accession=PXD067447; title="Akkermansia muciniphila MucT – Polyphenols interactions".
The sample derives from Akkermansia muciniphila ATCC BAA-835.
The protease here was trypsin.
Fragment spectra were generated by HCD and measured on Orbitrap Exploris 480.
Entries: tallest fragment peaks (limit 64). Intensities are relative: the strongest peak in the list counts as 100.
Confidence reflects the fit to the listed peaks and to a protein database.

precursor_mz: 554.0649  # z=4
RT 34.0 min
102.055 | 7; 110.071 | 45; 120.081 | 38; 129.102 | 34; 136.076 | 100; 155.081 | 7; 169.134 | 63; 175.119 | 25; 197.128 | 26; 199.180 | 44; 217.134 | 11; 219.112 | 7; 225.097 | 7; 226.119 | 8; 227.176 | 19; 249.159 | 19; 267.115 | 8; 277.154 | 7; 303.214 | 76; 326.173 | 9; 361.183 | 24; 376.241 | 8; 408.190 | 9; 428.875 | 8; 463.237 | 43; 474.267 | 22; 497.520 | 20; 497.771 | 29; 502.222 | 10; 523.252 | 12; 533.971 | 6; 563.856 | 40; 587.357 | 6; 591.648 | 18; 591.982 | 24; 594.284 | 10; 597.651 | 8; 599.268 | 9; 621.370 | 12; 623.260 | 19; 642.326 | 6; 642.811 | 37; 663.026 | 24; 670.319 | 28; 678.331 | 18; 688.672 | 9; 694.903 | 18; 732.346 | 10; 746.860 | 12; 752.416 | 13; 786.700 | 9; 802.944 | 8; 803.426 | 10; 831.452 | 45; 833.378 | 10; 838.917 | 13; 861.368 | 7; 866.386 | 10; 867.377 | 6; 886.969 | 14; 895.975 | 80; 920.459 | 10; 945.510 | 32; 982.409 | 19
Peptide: ILPVEGTDFDLRKAALLGER (99%)
Elemental formula: C99H165N27O30
Share of listed intensity explained: 41%
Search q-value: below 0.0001
Taxon: Akkermansia muciniphila
Precursor neutral mass: 2212.230 Da
Order taken from the database: L11-A15, G18-E19
Peak identities:
E immonium 102.055
F immonium 120.081
y1 175.119
a2 199.180
b2 227.176
int PVE 326.173
y3 361.183
y10³⁺ 376.241
y4 474.267
y18⁴⁺ 497.520
y18⁴⁺ isotope 497.771
y10²⁺ 563.856
y5 587.357
y16³⁺ 597.651
int PVEGTD 599.268
y11²⁺ 621.370
y18³⁺ 663.026
y12²⁺ 694.903
y13²⁺ 752.416
y14²⁺ 802.944
y15²⁺ 831.452
y16-H2O²⁺ 886.969
y16²⁺ 895.975
y17²⁺ 945.510